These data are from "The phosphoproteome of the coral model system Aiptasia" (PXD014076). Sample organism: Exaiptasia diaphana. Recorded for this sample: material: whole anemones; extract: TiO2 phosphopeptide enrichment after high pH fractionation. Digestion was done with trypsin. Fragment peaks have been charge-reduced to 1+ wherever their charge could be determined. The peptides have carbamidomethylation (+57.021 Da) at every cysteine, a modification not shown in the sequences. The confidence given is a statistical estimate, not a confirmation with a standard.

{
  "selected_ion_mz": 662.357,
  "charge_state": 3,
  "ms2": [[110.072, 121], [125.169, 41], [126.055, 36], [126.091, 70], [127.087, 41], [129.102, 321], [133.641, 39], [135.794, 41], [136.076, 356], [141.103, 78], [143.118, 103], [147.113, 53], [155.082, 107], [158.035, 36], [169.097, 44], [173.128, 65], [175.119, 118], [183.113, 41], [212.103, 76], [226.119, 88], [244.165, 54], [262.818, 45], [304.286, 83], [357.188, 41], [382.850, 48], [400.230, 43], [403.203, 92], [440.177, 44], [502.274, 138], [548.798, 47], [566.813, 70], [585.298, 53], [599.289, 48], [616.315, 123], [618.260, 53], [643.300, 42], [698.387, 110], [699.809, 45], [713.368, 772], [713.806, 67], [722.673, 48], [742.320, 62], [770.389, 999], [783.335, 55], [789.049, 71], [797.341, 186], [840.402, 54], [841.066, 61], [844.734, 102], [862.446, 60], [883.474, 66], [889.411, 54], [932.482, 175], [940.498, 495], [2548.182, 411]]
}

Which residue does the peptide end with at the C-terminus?
Arginine, R.

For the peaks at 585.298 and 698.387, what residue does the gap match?
A difference of 113.089 is observed; it matches leucine or isoleucine (L/I), residue mass 113.084.

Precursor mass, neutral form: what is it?
1984.049 Da, obtained as 3 × (m/z − 1.00728).

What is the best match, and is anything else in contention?
DKNVQIYAIGLGPNVNNR
Confidence in the match: almost certain, 98%

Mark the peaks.
GP-CO internal: 127.087
Imm-Y: 136.076
GP internal: 155.082
y1: 175.119
PN internal: 212.103
b2-H2O: 226.119
y6++: 357.188
y3: 403.203
y4: 502.274
b5: 585.298
y5-NH3: 599.289
y5: 616.315
b6: 698.387
y6: 713.368
y7: 770.389
y8: 883.474
b8: 932.482
y9: 940.498

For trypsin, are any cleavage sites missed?
1 missed, following K2.